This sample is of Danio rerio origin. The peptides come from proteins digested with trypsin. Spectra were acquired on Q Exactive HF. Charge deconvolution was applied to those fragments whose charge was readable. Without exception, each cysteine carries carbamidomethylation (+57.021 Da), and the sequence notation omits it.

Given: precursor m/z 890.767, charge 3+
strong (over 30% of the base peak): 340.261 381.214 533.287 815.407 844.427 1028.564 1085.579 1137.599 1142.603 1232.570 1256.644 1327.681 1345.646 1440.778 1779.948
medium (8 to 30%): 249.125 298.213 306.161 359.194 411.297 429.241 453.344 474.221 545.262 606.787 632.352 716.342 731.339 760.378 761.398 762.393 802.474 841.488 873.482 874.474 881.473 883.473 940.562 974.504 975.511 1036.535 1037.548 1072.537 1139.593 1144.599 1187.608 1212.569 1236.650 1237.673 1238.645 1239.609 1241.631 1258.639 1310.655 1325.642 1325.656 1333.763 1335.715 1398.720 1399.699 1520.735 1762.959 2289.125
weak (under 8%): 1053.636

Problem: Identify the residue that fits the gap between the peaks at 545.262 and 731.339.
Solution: The observed gap, 186.077, agrees with the residue mass of tryptophan (W), 186.079.

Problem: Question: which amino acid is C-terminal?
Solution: Lysine (K).

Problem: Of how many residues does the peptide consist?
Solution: The peptide is 23 residues long.

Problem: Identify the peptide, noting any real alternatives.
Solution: VM[Oxidation]RPTDVPDQGLLCDLLWADPDK (confidence 0.99)

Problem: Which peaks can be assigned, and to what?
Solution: 359.19 -> y3, 474.22 -> y4, 545.26 -> y5, 731.34 -> y6, 844.43 -> y7, 1072.54 -> y9, 1232.57 -> y10, 1345.65 -> y11, 716.34 -> b6, 815.41 -> b7, 1212.57 -> b11, 606.79 -> b11^2, 1325.66 -> b12

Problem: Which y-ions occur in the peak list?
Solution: y3, y4, y5, y6, y7, y9, y10 and y11.

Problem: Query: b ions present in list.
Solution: b6, b7, b11 and b12.